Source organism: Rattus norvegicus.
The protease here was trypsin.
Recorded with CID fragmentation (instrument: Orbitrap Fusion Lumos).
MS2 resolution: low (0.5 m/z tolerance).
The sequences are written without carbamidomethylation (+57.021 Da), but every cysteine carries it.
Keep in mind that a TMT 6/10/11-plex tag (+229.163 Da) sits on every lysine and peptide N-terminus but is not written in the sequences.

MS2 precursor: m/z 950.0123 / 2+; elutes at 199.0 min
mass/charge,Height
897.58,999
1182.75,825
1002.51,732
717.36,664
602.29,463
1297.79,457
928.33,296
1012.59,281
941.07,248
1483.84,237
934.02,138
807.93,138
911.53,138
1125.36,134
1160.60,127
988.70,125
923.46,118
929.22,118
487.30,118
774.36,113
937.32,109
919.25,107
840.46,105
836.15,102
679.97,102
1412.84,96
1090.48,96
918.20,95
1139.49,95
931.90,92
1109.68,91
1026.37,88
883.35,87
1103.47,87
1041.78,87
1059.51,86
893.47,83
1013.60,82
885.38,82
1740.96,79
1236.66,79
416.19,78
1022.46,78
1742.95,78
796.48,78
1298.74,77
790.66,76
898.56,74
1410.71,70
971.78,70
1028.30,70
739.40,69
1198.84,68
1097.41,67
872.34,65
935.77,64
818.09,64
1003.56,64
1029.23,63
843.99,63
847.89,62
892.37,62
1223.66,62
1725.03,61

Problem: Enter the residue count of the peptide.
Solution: Peptide length = 15 residues.

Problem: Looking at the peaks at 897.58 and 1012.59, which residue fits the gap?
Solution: They sit 115.01 apart, and that matches aspartate (D) (residue mass 115.03).

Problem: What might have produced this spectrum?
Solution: WADDGLDTGPILLQR [0.99]

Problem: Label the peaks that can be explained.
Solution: [(739.40, "y6"), (796.48, "y7"), (897.58, "y8"), (1012.59, "y9"), (1182.75, "y11"), (1297.79, "y12"), (1412.84, "y13"), (1483.84, "y14"), (487.30, "b2"), (602.29, "b3"), (717.36, "b4"), (774.36, "b5"), (1002.51, "b7"), (1103.47, "b8"), (1160.60, "b9"), (1725.03, "b14"), (941.07, "p-H2O^2"), (898.56, "y8+i"), (1003.56, "b7+i"), (1013.60, "y9+i"), (1298.74, "y12+i")]

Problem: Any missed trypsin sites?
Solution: Missed sites: 0.

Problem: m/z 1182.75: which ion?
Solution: That peak, m/z 1182.75, is y11: the last 11 residues (GLDTGPILLQR), charge 1+.